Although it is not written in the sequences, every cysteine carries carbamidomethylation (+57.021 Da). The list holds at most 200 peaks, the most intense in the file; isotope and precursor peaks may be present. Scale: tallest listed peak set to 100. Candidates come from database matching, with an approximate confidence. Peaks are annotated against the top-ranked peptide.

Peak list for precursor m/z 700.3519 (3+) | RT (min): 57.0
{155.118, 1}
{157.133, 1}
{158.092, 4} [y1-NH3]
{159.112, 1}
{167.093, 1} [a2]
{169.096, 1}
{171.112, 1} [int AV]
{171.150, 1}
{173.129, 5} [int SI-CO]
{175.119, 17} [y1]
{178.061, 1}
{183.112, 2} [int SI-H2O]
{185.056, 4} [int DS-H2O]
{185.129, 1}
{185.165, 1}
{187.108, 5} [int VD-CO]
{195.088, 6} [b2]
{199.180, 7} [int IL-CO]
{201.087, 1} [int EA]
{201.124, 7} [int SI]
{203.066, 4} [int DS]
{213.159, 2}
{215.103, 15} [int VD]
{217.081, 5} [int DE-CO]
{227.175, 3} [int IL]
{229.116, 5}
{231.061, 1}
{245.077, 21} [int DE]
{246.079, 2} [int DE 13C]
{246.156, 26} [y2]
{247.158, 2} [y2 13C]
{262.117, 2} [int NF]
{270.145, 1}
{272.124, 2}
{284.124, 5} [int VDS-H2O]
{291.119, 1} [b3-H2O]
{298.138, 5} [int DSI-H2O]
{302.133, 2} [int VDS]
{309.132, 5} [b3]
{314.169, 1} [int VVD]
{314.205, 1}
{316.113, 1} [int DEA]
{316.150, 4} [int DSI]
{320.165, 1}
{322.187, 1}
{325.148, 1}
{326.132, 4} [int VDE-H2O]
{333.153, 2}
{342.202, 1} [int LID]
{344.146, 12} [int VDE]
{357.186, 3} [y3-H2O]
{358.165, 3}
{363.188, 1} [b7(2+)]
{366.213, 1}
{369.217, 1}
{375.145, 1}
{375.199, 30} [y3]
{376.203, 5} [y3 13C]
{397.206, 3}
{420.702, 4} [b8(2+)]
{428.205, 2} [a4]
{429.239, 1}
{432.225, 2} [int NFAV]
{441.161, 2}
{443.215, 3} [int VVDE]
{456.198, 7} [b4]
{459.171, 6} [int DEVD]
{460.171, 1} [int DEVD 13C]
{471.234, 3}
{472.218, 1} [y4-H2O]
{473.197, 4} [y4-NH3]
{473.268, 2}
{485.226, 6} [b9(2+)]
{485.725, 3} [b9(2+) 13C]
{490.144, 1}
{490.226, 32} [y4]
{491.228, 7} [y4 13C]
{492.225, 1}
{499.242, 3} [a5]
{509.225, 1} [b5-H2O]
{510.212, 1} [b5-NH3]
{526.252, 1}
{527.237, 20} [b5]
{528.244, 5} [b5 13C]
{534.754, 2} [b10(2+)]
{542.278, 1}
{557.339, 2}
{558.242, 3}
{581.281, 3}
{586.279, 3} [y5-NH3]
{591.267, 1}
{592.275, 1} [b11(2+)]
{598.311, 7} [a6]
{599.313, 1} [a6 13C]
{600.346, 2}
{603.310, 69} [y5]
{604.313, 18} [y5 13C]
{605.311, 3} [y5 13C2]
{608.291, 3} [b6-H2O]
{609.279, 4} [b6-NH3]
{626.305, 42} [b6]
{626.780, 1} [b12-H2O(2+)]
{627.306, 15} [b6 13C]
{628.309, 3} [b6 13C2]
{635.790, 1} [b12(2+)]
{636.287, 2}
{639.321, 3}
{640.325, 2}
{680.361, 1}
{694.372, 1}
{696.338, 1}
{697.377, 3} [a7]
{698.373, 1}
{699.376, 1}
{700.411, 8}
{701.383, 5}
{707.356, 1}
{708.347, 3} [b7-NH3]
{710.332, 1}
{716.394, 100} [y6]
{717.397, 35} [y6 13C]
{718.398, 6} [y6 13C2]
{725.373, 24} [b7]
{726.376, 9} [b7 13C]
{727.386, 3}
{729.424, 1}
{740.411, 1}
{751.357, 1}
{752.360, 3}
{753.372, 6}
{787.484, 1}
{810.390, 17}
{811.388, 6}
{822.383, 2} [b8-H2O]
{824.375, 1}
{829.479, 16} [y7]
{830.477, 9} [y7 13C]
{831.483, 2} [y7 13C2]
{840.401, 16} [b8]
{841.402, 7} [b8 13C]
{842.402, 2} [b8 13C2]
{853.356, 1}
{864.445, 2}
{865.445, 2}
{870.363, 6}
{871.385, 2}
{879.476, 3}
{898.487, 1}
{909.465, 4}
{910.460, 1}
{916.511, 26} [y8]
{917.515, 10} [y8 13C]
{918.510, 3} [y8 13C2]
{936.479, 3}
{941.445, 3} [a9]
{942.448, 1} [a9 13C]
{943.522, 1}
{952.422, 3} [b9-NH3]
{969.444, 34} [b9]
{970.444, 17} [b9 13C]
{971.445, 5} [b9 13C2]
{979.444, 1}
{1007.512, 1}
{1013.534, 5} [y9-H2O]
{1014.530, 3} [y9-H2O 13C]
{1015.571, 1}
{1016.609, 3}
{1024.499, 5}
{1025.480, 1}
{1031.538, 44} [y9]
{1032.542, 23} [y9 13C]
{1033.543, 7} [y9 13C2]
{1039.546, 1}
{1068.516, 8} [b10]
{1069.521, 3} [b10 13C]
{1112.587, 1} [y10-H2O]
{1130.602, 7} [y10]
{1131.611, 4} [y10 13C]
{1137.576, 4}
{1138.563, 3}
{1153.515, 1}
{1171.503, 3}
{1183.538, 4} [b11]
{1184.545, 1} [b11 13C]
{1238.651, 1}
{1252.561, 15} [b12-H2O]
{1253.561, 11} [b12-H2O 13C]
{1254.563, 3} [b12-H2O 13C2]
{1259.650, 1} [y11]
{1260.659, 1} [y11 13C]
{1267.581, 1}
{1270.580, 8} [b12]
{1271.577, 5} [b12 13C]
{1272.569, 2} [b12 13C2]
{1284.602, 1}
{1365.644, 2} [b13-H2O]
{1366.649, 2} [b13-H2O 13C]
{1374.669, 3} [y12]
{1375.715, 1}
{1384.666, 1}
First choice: GHNFAVVDEVDSILIDEAR, 99%
Mass error: +0.4 ppm; Explained intensity: 85%; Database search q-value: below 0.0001; Protein match: Protein translocase subunit SecA (secA, Q0RR55); Location: 200-218; Observed mass: 2098.034 Da; Residues the ladder does not order: G1-H2
Apparently also in the isolation window: FDMAALEDVSFR, 2+, precursor 700.83. Ions: y2 322.187, y6 752.360, y7 865.445, y8 936.479, y9 1007.512, y10 1138.563

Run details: The sample is from Frankia alni ACN14a. The sample: strain: ACN14a. Protein cleavage by trypsin. Acquired on Q Exactive.